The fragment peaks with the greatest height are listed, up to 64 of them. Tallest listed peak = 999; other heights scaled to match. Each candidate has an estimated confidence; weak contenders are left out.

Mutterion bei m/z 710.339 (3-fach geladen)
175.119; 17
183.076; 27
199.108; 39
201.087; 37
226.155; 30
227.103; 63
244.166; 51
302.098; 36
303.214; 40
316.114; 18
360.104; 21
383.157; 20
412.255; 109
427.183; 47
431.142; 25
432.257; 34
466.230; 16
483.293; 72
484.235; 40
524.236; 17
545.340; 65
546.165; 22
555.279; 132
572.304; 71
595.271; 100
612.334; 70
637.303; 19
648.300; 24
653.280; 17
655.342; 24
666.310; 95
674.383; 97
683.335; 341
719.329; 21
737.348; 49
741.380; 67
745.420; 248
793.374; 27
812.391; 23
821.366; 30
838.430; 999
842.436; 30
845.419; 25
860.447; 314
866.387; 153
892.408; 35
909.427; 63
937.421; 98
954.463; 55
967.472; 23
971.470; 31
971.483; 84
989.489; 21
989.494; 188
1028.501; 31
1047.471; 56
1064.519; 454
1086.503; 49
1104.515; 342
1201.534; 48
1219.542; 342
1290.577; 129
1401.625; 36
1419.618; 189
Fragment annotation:
| m/z | ion |
|---|---|
| 244.166 | y(2) |
| 412.255 | y(4) |
| 483.293 | y(5) |
| 612.334 | y(6) |
| 741.380 | y(7) |
| 838.430 | y(8) |
| 967.472 | y(9) |
| 1064.519 | y(10) |
| 183.076 | b(2) |
| 383.157 | b(4) |
| 737.348 | b(7) |
| 866.387 | b(8) |
| 937.421 | b(9) |
| 226.155 | y(2)-H2O |
| 719.329 | b(7)-H2O |
| 1047.471 | b(10)-H2O |
| 524.236 | b(10)-H2O++ |
| 909.427 | a(9) |
| 427.183 | internal-PEEA |
| 555.279 | internal-PKEEA |
| 595.271 | internal-PEEAPA |
| 653.280 | internal-PEPEEA |
| 683.335 | internal-PKEEAQ |
Putative peptide: [Gln->pyro-Glu]-QAAEPKEEAQPEPEEAPAPK (very high)
Modifications: cyclisation to pyroglutamate on the N-terminus
Chemical formula: C92H141N23O35
Share of listed intensity explained: 49%
Source protein: Uncharacterized protein (CHLRE_02g081250v5, A0A2K3E0L8)
Position in protein: 365-384
Species: Chlamydomonas reinhardtii
Neutral mass: 2127.995 Da

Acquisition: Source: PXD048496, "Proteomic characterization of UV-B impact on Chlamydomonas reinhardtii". Species sampled: Chlamydomonas reinhardtii. Experimental condition: material: cells, membrane-enriched pellet; treatment: UV-B; time: 16 h; medium: High Salt Medium. Protein cleavage by trypsin. Acquisition was done on Q Exactive HF.